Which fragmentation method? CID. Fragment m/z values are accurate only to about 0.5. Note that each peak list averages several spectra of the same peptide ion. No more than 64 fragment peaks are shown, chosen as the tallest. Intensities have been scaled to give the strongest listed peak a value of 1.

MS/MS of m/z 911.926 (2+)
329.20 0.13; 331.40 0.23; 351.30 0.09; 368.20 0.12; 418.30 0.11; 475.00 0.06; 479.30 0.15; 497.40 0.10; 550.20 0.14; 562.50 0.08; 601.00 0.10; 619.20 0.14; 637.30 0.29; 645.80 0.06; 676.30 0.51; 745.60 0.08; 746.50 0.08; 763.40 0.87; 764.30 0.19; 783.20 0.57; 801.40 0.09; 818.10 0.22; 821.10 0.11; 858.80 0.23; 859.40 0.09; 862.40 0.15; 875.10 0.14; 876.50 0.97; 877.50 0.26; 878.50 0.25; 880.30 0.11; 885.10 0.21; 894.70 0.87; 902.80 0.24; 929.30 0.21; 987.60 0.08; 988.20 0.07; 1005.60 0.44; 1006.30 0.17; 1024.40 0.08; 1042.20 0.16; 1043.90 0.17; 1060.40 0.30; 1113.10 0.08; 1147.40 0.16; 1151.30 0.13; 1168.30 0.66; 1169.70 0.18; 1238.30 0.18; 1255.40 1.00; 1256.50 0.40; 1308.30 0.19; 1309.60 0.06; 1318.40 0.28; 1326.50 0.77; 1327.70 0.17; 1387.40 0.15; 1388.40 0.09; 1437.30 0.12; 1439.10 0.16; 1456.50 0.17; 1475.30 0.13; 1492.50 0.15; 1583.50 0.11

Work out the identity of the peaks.
| m/z | ion |
|---|---|
| 418.30 | y4 |
| 619.20 | y6 +NS |
| 676.30 | y7 +G |
| 763.40 | y8 +S |
| 876.50 | y9 +L |
| 1005.60 | y10 +E |
| 1168.30 | y11 +Y |
| 1255.40 | y12 +S |
| 1326.50 | y13 +A |
| 1583.50 | y15 +QE |
| 368.20 | b3 +Q[-17.0265]KQ |
| 818.10 | b7 |
| 1060.40 | b9 +EL |
| 1147.40 | b10 +S |
| 1318.40 | b12 +GN |
| 1492.50 | b14 +SS |
| 859.40 | y9-NH3 |
| 987.60 | y10-H2O |
| 988.20 | y10-NH3 |
| 1309.60 | y13-NH3 |
| 479.30 | b4-H2O |
| 550.20 | b5-H2O |
| 637.30 | b6-H2O |
| 801.40 | b7-NH3 |
| 929.30 | b8-H2O |
| 1387.40 | b13-H2O |
| 902.80 | parent-H2O++ |
| 764.30 | y8 isotope |
| 877.50 | y9 isotope |
| 1256.50 | y12 isotope |
| 1327.70 | y13 isotope |
| 1388.40 | b13-H2O isotope |

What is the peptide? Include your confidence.
1) Q[-17.0265]KQEASYELSGNSSPSK, probability 0.99

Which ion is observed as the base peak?
m/z 1255.40: y12, the last 12 residues (SYELSGNSSPSK), charge 1+.

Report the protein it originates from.
Negative regulator of ofd1 (nro1, Q9USJ7), residues 24 to 40.

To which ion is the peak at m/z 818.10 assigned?
For m/z 818.10, the assignment is b7: the first 7 residues (QKQEASY), charge 1+.